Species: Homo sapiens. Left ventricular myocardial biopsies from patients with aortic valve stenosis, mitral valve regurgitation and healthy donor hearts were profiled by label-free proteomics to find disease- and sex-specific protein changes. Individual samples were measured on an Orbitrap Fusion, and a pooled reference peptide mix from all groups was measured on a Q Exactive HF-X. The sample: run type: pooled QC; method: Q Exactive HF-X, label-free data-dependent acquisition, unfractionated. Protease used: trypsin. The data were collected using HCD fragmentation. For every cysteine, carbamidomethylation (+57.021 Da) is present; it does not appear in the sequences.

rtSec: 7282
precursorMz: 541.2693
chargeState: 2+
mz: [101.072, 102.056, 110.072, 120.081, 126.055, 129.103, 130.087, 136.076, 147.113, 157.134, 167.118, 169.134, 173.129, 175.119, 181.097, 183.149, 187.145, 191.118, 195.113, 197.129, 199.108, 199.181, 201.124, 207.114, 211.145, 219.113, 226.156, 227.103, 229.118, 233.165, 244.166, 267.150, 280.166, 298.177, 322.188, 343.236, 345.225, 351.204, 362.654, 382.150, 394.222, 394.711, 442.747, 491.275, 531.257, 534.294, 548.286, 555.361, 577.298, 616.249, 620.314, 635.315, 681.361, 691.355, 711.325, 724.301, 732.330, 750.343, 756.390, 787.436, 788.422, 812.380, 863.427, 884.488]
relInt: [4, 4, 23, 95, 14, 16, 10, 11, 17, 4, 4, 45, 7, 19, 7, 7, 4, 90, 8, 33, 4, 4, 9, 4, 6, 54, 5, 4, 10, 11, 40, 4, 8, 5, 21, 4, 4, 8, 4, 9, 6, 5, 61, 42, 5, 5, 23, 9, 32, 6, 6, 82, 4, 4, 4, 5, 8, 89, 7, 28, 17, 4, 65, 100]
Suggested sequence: AFIDSPEFR
Certainty: 0.99
Monoisotopic mass: 1080.5240 Da | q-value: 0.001 | Protein: Popeye domain-containing protein 1 (POPDC1, Q8NE79) | Location: 197-205 | Protein's organism: Homo sapiens | Order not shown by the fragments: A1-F2, P6-E7
Ion assignments: y1 175.119; y2 322.188; y4 548.286; y5 635.315; y6 750.343; y7 863.427; b2 219.113; y4-NH3 531.257; y6-H2O 732.330; a2 191.118; internal PE-CO 199.108; internal ID-CO 201.124; internal PE 227.103; internal ID 229.118; E immonium 102.056; F immonium 120.081